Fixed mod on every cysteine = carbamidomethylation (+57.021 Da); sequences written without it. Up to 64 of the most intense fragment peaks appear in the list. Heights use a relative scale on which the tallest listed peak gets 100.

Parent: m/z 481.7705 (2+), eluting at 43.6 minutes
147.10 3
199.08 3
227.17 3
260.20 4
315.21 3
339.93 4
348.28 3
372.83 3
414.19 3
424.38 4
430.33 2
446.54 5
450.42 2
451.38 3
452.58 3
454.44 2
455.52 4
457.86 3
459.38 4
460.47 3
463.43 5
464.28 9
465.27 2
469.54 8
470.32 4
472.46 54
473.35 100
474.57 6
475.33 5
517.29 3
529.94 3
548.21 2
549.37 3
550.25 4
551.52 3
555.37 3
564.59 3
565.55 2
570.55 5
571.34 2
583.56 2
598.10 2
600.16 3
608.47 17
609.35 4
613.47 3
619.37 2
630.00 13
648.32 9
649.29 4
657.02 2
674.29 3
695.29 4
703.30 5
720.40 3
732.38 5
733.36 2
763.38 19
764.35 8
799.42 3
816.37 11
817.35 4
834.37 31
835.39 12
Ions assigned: {"y1 +K": 147.10, "y2 +L": 260.20, "y4 +GL": 430.33, "y5 +S": 517.29, "y6 +M": 648.32, "y7 +D": 763.38, "y8 +A": 834.37, "b3 +KAD": 315.21, "b7": 703.30, "b8 +L": 816.37, "b8-NH3": 799.42, "prec-H2O++": 472.46, "y6 iso1": 649.29, "y7 iso1": 764.35, "y8 iso1": 835.39}
Rank 1: KADMSGLLK [very high, 99%]
Modifications: none
Theoretical neutral mass: 961.5267 Da
Error: -0.2 ppm
Bonds covered: 7 of 8
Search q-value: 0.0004
Residues whose order the peaks leave open: G6-L7

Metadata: Sampled organism(s): Magallana gigas. Recorded for this sample: material: gill mitochondria; extract: phosphoprotein-enriched mitochondrial proteins. The proteins were cleaved with trypsin. MS/MS fragmentation: CID. The fragment scans are low resolution (about ±0.5 m/z).